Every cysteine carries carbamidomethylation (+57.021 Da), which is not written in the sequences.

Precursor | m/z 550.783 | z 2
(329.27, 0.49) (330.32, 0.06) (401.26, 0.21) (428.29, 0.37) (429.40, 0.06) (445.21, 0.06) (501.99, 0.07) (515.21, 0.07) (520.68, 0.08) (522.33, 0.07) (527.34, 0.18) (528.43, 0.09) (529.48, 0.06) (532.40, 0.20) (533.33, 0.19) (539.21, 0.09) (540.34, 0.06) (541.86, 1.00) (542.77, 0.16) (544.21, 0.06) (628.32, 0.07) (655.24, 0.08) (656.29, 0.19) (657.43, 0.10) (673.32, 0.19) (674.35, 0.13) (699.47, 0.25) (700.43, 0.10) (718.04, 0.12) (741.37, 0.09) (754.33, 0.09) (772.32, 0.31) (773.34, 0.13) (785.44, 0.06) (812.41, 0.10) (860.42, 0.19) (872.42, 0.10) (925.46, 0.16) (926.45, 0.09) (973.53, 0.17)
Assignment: LDSEEVVPGR
Confidence: 99%
Modifications: none; Share of listed intensity explained: 55%; Measured neutral mass: 1099.551 Da; Order taken from the database: L1-D2, P8-R10
Annotated peaks:
* 329.27 = y3+
* 428.29 = y4+
* 527.34 = y5+
* 656.29 = y6+
* 785.44 = y7+
* 872.42 = y8+
* 445.21 = b4+
* 673.32 = b6+
* 772.32 = b7+
* 655.24 = b6-H2O+
* 754.33 = b7-H2O+
* 541.86 = precursor-H2O++
* 429.40 = y4+ isotope
* 528.43 = y5+ isotope
* 657.43 = y6+ isotope
* 773.34 = b7+ isotope

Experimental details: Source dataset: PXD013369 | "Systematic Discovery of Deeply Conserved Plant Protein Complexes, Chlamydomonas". Sample organism: Chlamydomonas reinhardtii. Sample conditions: run type: fraction series; material: whole cells; fraction: 50. Proteolysis was carried out with trypsin. For these spectra the fragmentation method was CID. Fragment m/z values are accurate only to about 0.5.